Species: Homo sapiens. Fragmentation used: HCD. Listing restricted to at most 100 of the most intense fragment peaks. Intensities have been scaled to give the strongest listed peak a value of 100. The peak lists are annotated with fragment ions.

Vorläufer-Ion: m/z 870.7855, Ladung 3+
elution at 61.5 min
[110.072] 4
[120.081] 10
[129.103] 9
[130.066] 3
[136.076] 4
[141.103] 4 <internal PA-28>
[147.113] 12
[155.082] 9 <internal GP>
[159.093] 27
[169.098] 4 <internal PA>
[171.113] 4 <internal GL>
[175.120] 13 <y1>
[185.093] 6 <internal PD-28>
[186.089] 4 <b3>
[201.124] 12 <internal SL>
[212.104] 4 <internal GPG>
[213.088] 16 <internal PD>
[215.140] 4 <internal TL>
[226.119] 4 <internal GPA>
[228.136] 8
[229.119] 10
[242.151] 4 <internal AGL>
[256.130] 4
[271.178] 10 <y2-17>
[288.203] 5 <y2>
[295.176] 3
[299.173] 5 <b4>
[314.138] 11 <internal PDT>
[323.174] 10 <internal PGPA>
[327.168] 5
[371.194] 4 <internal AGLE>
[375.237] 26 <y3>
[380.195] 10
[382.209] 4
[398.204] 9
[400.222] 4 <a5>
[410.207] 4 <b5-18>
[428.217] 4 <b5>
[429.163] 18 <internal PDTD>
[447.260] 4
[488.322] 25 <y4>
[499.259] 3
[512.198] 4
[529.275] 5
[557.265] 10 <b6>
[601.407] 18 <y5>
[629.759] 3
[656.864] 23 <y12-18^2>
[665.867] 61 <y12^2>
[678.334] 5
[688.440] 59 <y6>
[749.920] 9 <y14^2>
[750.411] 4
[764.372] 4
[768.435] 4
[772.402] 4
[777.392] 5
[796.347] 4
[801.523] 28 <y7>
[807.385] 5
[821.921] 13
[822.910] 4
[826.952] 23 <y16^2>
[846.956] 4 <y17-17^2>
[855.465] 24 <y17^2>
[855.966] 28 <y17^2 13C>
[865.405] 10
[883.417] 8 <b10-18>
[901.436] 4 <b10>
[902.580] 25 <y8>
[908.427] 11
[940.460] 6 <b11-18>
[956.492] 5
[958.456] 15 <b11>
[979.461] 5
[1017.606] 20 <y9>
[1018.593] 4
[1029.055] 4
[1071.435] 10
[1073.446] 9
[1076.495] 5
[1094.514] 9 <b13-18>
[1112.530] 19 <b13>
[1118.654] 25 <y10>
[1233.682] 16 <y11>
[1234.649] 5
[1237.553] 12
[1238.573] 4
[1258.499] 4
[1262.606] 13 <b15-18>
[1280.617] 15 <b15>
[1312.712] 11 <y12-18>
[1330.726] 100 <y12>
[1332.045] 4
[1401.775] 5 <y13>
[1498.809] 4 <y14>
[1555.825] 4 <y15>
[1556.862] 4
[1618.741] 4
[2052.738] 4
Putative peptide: GAGLEEGSSLGPGPAPDTDTLSLLSLR (99%)
Theoretical neutral mass: 2609.3184 Da | Precursor mass error: +6.2 ppm | From protein: SH3 domain-binding protein 5-like (SH3BP5L, Q7L8J4) | Organism: Homo sapiens